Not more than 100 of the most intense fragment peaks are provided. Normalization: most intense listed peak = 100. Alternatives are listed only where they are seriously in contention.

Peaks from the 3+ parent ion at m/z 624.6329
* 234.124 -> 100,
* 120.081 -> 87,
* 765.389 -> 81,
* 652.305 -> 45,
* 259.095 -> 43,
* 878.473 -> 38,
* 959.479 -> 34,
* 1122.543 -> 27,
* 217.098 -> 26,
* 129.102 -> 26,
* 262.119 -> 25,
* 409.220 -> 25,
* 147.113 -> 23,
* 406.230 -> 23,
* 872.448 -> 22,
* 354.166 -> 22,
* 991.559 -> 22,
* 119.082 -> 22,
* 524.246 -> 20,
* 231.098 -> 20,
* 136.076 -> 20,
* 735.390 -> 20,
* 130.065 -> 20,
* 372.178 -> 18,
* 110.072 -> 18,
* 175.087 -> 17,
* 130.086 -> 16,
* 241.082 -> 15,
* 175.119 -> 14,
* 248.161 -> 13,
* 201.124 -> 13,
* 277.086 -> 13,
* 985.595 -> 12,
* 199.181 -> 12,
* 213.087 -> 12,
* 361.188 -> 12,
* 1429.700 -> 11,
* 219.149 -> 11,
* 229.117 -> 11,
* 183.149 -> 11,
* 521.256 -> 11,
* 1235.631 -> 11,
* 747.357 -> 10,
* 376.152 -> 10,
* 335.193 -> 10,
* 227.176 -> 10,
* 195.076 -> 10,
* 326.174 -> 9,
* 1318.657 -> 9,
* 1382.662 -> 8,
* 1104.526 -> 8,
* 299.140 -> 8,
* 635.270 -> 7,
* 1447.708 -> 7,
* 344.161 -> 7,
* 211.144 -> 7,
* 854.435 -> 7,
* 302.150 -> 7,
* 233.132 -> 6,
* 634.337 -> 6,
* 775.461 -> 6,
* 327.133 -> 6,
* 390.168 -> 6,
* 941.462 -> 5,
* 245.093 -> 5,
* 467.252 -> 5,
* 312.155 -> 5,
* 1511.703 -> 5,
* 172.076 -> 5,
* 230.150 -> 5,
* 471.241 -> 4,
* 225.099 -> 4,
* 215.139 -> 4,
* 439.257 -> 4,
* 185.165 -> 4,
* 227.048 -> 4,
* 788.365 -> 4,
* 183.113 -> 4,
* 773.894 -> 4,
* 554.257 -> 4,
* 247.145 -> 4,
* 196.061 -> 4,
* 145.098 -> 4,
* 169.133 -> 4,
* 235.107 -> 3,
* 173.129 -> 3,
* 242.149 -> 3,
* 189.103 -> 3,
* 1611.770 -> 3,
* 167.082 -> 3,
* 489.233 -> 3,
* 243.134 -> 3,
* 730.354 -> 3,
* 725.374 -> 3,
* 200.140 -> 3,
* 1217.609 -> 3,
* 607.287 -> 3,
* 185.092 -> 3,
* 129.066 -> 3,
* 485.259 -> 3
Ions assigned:
- 110.07: Imm-H
- 120.08: Imm-F
- 129.10: y1-H2O+
- 130.09: y1-NH3+
- 136.08: Imm-Y
- 147.11: y1+
- 201.12: internal VE-CO
- 215.14: internal TL
- 219.15: internal FV-CO
- 225.10: internal SH
- 229.12: internal VE
- 230.15: y2-H2O+
- 234.12: a2+
- 245.09: b2-NH3+
- 247.15: internal FV
- 248.16: y2+
- 262.12: b2+
- 277.09: internal EM[Oxidation]
- 335.19: y3+
- 344.16: b3-NH3+
- 361.19: b3+
- 376.15: internal VEM[Oxidation]
- 390.17: internal EM[Oxidation]L
- 406.23: y4+
- 471.24: y9-H2O++
- 521.26: y5+
- 634.34: y6+
- 735.39: y7+
- 747.36: y13-H2O++
- 854.44: y8-H2O+
- 872.45: y8+
- 941.46: y9-H2O+
- 959.48: y9+
- 1104.53: y10-H2O+
- 1122.54: y10+
- 1217.61: y11-H2O+
- 1235.63: y11+
- 1318.66: y12-CH4SO+
- 1382.66: y12+
- 1447.71: y13-CH4SO+
- 1511.70: y13+
Best candidate: NFVEM[Oxidation]LYSHTLDASTK
P(correct): 0.99
PTMs: oxidation on M5; Formula: C82H126N20O28S; Theoretical neutral mass: 1870.8771 Da; Mass error: -0.1 ppm; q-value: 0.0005; Neutral mass: 1870.877 Da; Order not shown by the fragments: N1-F2

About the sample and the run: The study's record names Spodoptera frugiperda and Trichoplusia ni. Recorded for this sample: strain: Sf21; material: cells; extract: tryptic peptides, high pH reversed-phase prefractionated; method: MaxQuant Andromeda peak list, HCD FTMS. Protein digestion was performed with trypsin. The software merged each recognised isotope cluster into one peak at charge 1.